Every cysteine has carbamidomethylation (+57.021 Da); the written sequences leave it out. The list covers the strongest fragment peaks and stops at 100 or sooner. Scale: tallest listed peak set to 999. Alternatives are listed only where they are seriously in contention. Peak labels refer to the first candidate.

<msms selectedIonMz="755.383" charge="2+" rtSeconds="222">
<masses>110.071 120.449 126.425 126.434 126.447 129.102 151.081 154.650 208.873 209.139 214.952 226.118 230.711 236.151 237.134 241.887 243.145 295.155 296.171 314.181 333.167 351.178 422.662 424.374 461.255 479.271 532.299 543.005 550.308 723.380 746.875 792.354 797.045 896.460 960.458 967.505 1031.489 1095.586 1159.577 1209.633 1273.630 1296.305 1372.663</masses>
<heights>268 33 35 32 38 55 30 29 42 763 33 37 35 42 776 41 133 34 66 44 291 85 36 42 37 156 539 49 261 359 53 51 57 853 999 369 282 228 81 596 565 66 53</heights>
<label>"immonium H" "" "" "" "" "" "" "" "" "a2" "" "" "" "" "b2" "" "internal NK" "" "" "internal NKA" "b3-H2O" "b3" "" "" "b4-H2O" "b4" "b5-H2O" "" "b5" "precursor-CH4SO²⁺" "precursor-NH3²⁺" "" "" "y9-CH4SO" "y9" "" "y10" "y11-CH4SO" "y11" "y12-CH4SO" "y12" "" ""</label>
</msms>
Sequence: HVNKAPANGGELM(+15.99)R
Match confidence: fairly confident, 90%
Elemental formula: C62H104N22O20S | Bonds covered: 4 of 13 | Protein: Fimbrin (SMACR_06170, A0A8S8ZRL9) | Species: Sordaria macrospora

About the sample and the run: Organism(s): Sordaria macrospora. The peptides come from proteins digested with trypsin.